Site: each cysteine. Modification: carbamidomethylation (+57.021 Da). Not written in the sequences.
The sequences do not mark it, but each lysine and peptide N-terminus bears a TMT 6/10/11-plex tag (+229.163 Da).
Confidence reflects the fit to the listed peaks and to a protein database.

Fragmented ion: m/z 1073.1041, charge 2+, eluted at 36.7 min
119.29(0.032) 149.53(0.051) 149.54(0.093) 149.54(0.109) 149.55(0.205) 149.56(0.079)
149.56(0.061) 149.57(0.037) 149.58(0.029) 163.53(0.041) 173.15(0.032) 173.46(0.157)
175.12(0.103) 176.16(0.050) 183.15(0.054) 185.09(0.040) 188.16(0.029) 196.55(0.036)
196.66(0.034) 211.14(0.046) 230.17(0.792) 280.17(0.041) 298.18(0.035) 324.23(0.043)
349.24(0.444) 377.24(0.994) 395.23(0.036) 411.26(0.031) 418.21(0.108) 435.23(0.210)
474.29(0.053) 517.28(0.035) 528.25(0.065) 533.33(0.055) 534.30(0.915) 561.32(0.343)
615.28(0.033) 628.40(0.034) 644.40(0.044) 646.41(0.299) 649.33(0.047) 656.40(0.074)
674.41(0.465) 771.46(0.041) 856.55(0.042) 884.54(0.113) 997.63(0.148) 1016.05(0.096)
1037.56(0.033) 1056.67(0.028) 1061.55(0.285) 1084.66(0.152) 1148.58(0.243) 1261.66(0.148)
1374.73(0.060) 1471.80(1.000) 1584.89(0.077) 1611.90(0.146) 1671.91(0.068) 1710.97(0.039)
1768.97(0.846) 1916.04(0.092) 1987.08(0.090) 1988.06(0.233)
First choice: FPSLPILSPALMDVPYR (prob. 99%)
Precursor error: +1.4 ppm
Bonds covered: 12 of 16
Protein match: Glycogen debranching enzyme (AGL, P35573)
Order not fixed by the main ion series: P9-M12, P15-Y16
Assignments: y13 (1471.80); b1 (377.24); y4 (534.30); y16 (1768.97); tag ion (230.17); b4 (674.41); a1 (349.24); b3 (561.32); a4 (646.41); y9 (1061.55); y10 (1148.58); y3 (435.23); b8 (1084.66); b7 (997.63); y11 (1261.66); b13 (1611.90); b6 (884.54); y3-17 (418.21); y1 (175.12); y14 (1584.89); b4-18 (656.40); y15 (1671.91); internal PALMD (528.25); a3 (533.33); internal LP-28 (183.15); b2 (474.29); y5 (649.33); internal LP (211.14); internal LPI (324.23); a6 (856.55); b5 (771.46); internal PSL-18 (280.17); internal PS (185.09); b14 (1710.97); internal PSLP (395.23); internal PSL (298.18); y4-17 (517.28); internal SLPI (411.26); a8 (1056.67)

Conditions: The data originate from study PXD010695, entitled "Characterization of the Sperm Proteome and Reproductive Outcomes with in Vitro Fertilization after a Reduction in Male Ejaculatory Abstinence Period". The sample was obtained from Homo sapiens. Recorded for this sample: material: sperm from semen; clinical group: normal. Enzyme used for proteolysis: trypsin. Instrument and fragmentation method: Orbitrap Fusion, HCD.